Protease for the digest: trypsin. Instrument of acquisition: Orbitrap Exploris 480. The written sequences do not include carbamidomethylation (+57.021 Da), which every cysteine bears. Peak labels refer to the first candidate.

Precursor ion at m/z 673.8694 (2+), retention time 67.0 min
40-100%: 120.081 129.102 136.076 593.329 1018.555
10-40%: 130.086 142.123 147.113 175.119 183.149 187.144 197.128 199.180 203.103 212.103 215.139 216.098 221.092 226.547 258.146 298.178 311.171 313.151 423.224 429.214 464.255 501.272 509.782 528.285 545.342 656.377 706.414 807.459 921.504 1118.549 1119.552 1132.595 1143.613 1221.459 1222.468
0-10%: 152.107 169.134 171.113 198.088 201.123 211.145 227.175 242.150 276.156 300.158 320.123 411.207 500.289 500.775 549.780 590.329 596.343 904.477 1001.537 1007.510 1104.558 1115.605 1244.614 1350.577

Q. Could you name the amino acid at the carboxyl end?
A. Lysine, K.

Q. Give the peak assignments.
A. 120.081 imm F | 129.102 y1-H2O | 130.086 y1-NH3 | 147.113 y1 | 171.113 int(LG) | 187.144 a2 | 197.128 b2-H2O | 198.088 int(TN-H2O) | 212.103 int(NP) | 215.139 b2 | 216.098 int(TN) | 258.146 y2-H2O | 276.156 y2 | 311.171 b3-H2O | 313.151 int(TNP) | 423.224 y3 | 500.775 y9-H2O^2 | 501.272 y9-NH3^2 | 509.782 y9^2 | 593.329 y5 | 596.343 int(PNTLGL) | 706.414 y6 | 807.459 y7 | 904.477 y8-NH3 | 921.504 y8 | 1001.537 y9-NH3 | 1018.555 y9 | 1132.595 y10

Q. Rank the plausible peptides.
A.
1. LTNPNTLGLFEK (0.99)